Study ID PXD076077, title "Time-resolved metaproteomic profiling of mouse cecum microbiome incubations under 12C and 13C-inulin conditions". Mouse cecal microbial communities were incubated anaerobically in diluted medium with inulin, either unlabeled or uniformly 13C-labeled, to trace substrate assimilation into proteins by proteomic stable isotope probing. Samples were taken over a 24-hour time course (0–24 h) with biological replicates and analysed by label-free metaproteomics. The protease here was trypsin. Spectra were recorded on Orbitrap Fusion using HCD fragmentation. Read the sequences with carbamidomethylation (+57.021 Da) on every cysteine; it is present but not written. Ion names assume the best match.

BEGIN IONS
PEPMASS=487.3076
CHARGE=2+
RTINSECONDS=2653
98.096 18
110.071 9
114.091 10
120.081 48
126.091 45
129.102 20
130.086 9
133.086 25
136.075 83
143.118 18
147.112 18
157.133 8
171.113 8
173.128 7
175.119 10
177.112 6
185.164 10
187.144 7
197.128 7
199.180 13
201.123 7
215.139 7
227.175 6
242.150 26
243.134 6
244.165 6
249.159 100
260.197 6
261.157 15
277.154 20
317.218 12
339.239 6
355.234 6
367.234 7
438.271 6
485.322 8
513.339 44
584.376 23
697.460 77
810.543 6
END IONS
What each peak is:
* 147.11 = y1+
* 260.20 = y2+
* 317.22 = y3+
* 513.34 = y5+
* 584.38 = y6+
* 697.46 = y7+
* 810.54 = y8+
* 277.15 = b2+
* 129.10 = y1-H2O+
* 130.09 = y1-NH3+
* 249.16 = a2+
* 143.12 = int(GL-CO)
* 171.11 = int(GL)
* 197.13 = int(PV)
* 199.18 = int(II-CO)
* 227.18 = int(II)
* 367.23 = int(PVGL)
* 136.08 = imm Y
Peptide: YIIAPVGLK
Est. probability: 50%
Other contenders: YILAPVGIK [50%]
The I/L forms fit the peaks equally well.